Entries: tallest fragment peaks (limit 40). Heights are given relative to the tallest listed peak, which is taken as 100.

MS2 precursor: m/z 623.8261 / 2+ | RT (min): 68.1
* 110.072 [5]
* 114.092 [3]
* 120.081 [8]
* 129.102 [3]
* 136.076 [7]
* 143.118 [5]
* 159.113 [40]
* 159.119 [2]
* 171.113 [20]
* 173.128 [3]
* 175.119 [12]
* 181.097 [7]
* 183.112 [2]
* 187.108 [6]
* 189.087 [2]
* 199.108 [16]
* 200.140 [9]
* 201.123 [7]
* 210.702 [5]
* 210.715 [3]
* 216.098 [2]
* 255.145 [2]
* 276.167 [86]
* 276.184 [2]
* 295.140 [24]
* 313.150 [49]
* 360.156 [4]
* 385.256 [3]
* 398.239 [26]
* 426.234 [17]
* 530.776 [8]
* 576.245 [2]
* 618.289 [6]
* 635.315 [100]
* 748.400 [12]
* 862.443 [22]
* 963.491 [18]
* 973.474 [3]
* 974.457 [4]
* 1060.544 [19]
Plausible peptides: {"SVPTNIPFDTR": 0.99}
Modified residues: none; Monoisotopic mass: 1245.6354 Da; Bonds covered: 7 of 10; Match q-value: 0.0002; Protein match: Asporin (ASPN, Q9BXN1); Cleavage: one end was not made by the enzyme
Peak identities: 120.081 = imm F, 159.113 = a2, 171.113 = PT-CO internal, 175.119 = y1, 181.097 = PT-H2O internal, 187.108 = b2, 199.108 = PT internal, 216.098 = TN internal, 276.167 = y2, 295.140 = PTN-H2O internal, 313.150 = PTN internal, 360.156 = PFD internal, 426.234 = PTNI internal, 530.776 = y9²⁺, 618.289 = y5-NH3, 635.315 = y5, 748.400 = y6, 862.443 = y7, 963.491 = y8, 1060.544 = y9

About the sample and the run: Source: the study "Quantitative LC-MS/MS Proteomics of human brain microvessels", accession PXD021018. The sample material stems from Homo sapiens. Sample details: material: brain microvessels; extract: tryptic peptides (FASP). The digest was prepared with trypsin. Fragmentation: HCD; instrument: Q Exactive HF.